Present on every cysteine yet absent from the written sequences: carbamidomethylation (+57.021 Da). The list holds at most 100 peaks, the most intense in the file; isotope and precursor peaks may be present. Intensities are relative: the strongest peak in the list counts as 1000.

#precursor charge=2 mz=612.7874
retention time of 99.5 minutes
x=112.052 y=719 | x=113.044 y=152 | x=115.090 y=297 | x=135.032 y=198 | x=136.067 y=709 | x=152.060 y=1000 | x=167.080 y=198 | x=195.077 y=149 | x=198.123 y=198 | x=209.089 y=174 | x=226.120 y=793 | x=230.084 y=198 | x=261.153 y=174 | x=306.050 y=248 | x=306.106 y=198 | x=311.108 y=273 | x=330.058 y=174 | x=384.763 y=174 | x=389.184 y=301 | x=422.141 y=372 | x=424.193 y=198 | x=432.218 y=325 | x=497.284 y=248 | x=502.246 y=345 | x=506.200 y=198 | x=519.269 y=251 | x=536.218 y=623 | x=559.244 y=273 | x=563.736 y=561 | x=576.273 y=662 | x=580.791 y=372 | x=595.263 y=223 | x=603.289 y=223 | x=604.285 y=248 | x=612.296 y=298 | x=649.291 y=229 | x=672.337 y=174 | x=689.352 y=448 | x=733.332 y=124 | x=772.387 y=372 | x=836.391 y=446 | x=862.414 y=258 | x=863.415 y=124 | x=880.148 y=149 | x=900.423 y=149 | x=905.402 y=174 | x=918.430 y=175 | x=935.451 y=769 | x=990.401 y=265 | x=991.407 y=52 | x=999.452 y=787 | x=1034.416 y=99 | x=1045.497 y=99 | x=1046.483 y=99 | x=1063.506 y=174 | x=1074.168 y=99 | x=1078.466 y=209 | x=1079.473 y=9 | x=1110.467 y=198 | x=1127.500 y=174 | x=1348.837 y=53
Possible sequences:
- PQYM[Oxidation]IGSGNNK (99%)
PTMs: oxidation on M4
Molecular formula: C51H81N15O18S
Monoisotopic mass: 1223.5605 Da
Precursor mass error: -0.2 ppm
Precursor neutral mass: 1223.560 Da
Labelled peaks:
- 198.123: a2
- 209.089: b2-NH3
- 226.120: b2
- 261.153: y2
- 389.184: b3
- 432.218: y4
- 536.218: b4
- 559.244: y6-NH3
- 576.273: y6
- 604.285: precursor-NH3 2+
- 649.291: b5
- 672.337: y7-NH3
- 689.352: y7
- 772.387: y8-CH4SO
- 836.391: y8
- 900.423: b9-CH4SO
- 935.451: y9-CH4SO
- 999.452: y9
- 1063.506: y10-CH4SO
- 1078.466: b10
- 1079.473: b10 isotope
- 1110.467: y10-NH3
- 1127.500: y10

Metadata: organism=Arabidopsis thaliana. Phosphopeptide-enriched protein digests from Arabidopsis plants analysed by LC-MS/MS on a TripleTOF 5600. The enzyme used for digestion was trypsin. The mass spectrometer used for acquisition was TripleTOF 5600.